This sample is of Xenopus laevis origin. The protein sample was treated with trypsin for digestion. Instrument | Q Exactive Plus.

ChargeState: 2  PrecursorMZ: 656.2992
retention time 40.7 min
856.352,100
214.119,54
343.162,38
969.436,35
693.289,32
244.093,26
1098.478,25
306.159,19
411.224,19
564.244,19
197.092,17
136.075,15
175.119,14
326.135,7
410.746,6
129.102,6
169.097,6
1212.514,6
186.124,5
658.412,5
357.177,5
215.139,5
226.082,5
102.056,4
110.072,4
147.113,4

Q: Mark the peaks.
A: y1 +R = 175.119; y2 +M = 306.159; y4 +EE = 564.244; y5 +E = 693.289; y6 +Y = 856.352; y7 +L = 969.436; y8 +E = 1098.478; y9 +N = 1212.514; b2 +VN = 214.119; b3 +E = 343.162; b2-NH3 = 197.092; b3-NH3 = 326.135; a2 = 186.124; internal NE-H2O = 226.082; internal NE = 244.093; internal NEL = 357.177; immonium E = 102.056; immonium Y = 136.075

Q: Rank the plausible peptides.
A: VNELYEEEMR
Posterior probability: 99%
Alternative assignments: none

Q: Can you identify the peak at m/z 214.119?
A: m/z 214.119, ion b2, the first 2 residues (VN), charge 1+.

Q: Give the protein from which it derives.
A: Desmin (des, P23239), residues 139 to 148 (other genes whose proteins hold it: 2).

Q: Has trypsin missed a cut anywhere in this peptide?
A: Zero missed sites.

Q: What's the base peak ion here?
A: The ion at m/z 856.352 is y6, corresponding to the last 6 residues (YEEEMR), charge 1+.